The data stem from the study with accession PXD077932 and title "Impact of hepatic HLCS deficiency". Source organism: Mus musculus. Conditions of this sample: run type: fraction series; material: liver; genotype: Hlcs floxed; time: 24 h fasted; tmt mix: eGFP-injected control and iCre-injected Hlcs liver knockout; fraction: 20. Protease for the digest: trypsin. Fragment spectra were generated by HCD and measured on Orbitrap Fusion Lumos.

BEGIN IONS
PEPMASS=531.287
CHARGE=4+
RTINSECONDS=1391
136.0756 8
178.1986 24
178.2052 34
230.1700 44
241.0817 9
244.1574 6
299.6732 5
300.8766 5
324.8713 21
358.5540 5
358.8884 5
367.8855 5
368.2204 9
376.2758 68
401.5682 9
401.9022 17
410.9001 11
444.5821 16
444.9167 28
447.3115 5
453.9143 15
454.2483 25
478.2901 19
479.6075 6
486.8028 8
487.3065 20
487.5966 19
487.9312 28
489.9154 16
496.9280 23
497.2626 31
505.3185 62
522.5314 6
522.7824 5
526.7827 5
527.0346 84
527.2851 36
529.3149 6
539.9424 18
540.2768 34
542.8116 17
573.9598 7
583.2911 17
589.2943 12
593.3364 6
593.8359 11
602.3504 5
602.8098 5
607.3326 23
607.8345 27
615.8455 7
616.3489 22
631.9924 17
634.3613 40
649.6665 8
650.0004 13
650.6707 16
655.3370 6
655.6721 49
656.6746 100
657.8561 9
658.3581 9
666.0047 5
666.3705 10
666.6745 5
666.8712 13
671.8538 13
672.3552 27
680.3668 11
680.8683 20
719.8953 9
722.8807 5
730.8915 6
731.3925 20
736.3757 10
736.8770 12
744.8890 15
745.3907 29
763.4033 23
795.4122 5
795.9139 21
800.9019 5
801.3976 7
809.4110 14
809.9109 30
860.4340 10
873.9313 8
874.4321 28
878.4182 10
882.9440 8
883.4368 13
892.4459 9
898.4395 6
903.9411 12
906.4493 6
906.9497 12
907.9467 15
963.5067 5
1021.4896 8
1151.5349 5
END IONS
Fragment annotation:
  230.17 tag ion
  244.16 y2-H2O(2+)
  324.87 b4(3+)
  367.89 b5(3+)
  376.28 y1
  410.90 b6(3+)
  453.91 b7(3+)
  454.25 b7(3+) isotope
  478.29 b4-NH3(2+)
  486.80 b4(2+)
  487.31 y2-H2O
  496.93 b8(3+)
  497.26 b8(3+) isotope
  505.32 y2
  526.78 precursor-H2O(4+)
  527.03 precursor-NH3(4+)
  527.29 precursor-NH3(4+) isotope
  539.94 b9(3+)
  540.28 b9(3+) isotope
  542.81 b5-NH3(2+)
  607.33 b6-NH3(2+)
  607.83 b6-NH3(2+) isotope
  615.85 b6(2+)
  616.35 y3-H2O
  634.36 y3
  671.85 b7-NH3(2+)
  680.37 b7(2+)
  736.38 b8-NH3(2+)
  736.88 b8-NH3(2+) isotope
  744.89 b8(2+)
  745.39 y4-H2O
  763.40 y4
  800.90 b9-NH3(2+)
  801.40 b9-NH3(2+) isotope
  809.41 b9(2+)
  873.93 b10(2+)
  874.43 y5-H2O
  892.45 y5
  1021.49 y6
Ranking:
- [TMT6plex]-NK[TMT6plex]RDEEEEEEK[TMT6plex], 99%
Modified residues: a TMT 6/10/11-plex tag on the N-terminus, a TMT 6/10/11-plex tag on K2 and a TMT 6/10/11-plex tag on K11
Molecular formula: C80[13C]12H151N20[15N]3O33
Calculated monoisotopic mass: 2121.1158 Da
Explained intensity: 51%
Backbone bonds with an ion: 7 of 10
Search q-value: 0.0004
Protein: Calnexin (Canx, P35564)
Neutral mass: 2121.119 Da
Order not fixed by the main ion series: N1-D4